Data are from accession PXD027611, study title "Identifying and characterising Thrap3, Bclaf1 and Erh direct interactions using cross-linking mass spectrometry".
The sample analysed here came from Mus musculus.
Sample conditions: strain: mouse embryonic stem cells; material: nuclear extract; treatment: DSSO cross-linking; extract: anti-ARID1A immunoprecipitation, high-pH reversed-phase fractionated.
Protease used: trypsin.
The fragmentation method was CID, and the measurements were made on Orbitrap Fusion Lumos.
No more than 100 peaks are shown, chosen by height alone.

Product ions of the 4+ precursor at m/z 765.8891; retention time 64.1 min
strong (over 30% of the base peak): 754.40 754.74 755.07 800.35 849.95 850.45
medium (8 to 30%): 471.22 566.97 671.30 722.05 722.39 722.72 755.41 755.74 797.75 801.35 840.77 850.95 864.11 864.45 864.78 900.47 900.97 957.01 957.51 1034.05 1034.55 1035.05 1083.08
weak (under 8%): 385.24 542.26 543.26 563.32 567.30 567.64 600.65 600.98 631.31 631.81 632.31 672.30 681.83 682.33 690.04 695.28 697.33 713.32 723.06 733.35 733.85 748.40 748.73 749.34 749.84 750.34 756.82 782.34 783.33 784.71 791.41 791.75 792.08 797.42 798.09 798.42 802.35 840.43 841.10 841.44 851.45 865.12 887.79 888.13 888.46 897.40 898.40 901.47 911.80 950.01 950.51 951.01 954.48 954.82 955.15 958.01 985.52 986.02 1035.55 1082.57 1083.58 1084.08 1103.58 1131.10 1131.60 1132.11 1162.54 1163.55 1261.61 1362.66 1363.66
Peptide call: AQEAAAEEPPPAVTPAASVSALDLGEQRER [very high, 99%]
Formula: C129H210N38O48 | Precursor error: +3.7 ppm | Backbone bonds with an ion: 12 of 29 | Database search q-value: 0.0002 | Protein match: Centromere protein V (Cenpv, Q9CXS4) | Residues: 65-94 | Measured neutral mass: 3059.527 Da | Residues the ladder does not order: A1-Q2, E3-A4, P15-R30
Fragment ions: b5 = 471.22 | b6 = 542.26 | b6 13C = 543.26 | internal-PPPAVT = 563.32 | y16+++ = 566.97 | y16+++ 13C = 567.30 | y16+++ 13C2 = 567.64 | y17+++ = 600.65 | y17+++ 13C = 600.98 | b7 = 671.30 | b7 13C = 672.30 | y21+++ = 722.05 | y21+++ 13C = 722.39 | y21+++ 13C2 = 722.72 | y21+++ 13C3 = 723.06 | y22+++ = 754.40 | y22+++ 13C = 754.74 | y22+++ 13C2 = 755.07 | y22+++ 13C3 = 755.41 | b8-H2O = 782.34 | b8-NH3 = 783.33 | y23+++ = 797.42 | y23+++ 13C = 797.75 | y23+++ 13C2 = 798.09 | y23+++ 13C3 = 798.42 | b8 = 800.35 | b8 13C = 801.35 | b8 13C2 = 802.35 | y24+++ = 840.43 | y24+++ 13C = 840.77 | y24+++ 13C2 = 841.10 | y24+++ 13C3 = 841.44 | y16++ = 849.95 | y16++ 13C = 850.45 | y16++ 13C2 = 850.95 | y16++ 13C3 = 851.45 | y25+++ = 864.11 | y25+++ 13C = 864.45 | y25+++ 13C2 = 864.78 | y25+++ 13C3 = 865.12 | y26+++ = 887.79 | y26+++ 13C = 888.13 | y26+++ 13C2 = 888.46 | b9 = 897.40 | b9 13C = 898.40 | y17++ = 900.47 | y17++ 13C = 900.97 | y17++ 13C2 = 901.47 | y18++ = 950.01 | y18++ 13C = 950.51 | y18++ 13C2 = 951.01 | y28+++ = 954.48 | y28+++ 13C = 954.82 | y28+++ 13C2 = 955.15 | y19++ = 985.52 | y19++ 13C = 986.02 | y20++ = 1034.05 | y20++ 13C = 1034.55 | y20++ 13C2 = 1035.05 | y20++ 13C3 = 1035.55 | y21++ = 1082.57 | y21++ 13C = 1083.08 | y21++ 13C2 = 1083.58 | y21++ 13C3 = 1084.08 | y22++ = 1131.10 | y22++ 13C = 1131.60 | y22++ 13C2 = 1132.11 | b12 = 1162.54 | b12 13C = 1163.55 | b13 = 1261.61 | b14 = 1362.66 | b14 13C = 1363.66